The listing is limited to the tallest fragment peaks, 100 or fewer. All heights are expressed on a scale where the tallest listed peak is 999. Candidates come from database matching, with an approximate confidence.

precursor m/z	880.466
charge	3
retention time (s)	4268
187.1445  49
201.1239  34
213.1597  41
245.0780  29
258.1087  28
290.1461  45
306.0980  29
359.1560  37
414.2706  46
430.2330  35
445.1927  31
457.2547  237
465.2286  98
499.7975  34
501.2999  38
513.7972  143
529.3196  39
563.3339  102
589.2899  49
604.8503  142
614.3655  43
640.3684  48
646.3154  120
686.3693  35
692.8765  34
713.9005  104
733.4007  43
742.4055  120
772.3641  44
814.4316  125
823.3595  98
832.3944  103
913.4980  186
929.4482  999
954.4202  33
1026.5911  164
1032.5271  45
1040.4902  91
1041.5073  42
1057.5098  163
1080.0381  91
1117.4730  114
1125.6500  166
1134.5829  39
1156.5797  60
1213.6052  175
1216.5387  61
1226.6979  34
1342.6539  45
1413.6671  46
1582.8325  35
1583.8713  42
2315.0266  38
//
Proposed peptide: VGGVVHHGAVIVTAEGVQPWGGLEDR, fairly high
PTMs: none
Formula: C117H183N35O35
Monoisotopic mass: 2638.3616 Da
Organism: Paracoccus denitrificans
Observed mass: 2638.376 Da
Peak identities: 290.15 y2, 589.29 y5, 646.32 y6, 832.39 y7, 929.45 y8, 465.23 y8++, 1057.51 y9, 1156.58 y10, 1213.61 y11, 1342.65 y12, 1413.67 y13, 686.37 b7, 814.43 b9, 913.50 b10, 457.25 b10++, 1026.59 b11, 513.80 b11++, 1125.65 b12, 563.33 b12++, 1226.70 b13, 713.90 b15++, 742.41 b16++, 1040.49 y9-NH3, 604.85 b13-H2O++, 640.37 b14-H2O++, 733.40 b16-H2O++, 201.12 internal-VT, 213.16 internal-VI, 245.08 internal-ED, 258.11 internal-AEG, 359.16 internal-TAEG

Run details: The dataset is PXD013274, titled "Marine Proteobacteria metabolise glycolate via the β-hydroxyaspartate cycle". The sample was sourced from Paracoccus denitrificans PD1222. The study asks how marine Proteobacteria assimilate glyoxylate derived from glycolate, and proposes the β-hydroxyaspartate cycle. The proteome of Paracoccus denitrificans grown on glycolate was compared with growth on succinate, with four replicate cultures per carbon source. Recorded for this sample: strain: PD1222; material: cells; time: mid-exponential phase; extract: SDS lysate, tryptic peptides (SP3). Enzyme: trypsin. Spectra from Q Exactive.